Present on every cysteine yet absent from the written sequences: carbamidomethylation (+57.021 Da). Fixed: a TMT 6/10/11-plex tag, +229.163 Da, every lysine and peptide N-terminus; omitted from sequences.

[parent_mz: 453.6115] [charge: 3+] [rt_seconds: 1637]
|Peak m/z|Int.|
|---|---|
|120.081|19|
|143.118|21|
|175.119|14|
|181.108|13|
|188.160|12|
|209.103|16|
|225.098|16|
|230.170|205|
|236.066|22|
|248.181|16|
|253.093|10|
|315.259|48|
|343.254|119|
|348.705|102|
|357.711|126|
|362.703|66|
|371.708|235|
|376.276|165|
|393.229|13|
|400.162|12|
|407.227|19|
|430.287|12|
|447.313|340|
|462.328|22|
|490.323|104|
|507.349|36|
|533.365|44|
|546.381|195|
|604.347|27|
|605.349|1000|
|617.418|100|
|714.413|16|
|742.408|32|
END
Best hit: LFDHAVAK
Confidence: secure, 99%
Alternative assignments: none
Chemical formula: C58[13C]8H105N13[15N]2O15
Calculated monoisotopic mass: 1357.8124 Da
Bond coverage: 7 of 7
Precursor neutral mass: 1357.813 Da
Stretches of unproven order: none
Interpreted peaks: 120.081: immonium F, 181.108: internal HA-CO, 209.103: internal HA, 225.098: internal DH-CO, 230.170: whole tag, 253.093: internal DH, 315.259: a1+, 343.254: b1+, 362.703: b4-H2O++, 371.708: b4++, 376.276: y1+, 400.162: internal FDH, 407.227: b5++, 430.287: y2-NH3+, 447.313: y2+, 462.328: a2+, 490.323: b2+, 546.381: y3+, 605.349: b3+, 617.418: y4+, 714.413: a4+, 742.408: b4+

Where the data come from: The material is from Rattus norvegicus. Experimental condition: material: whole brain. The proteins had been digested by trypsin. These are HCD spectra acquired on Orbitrap Fusion.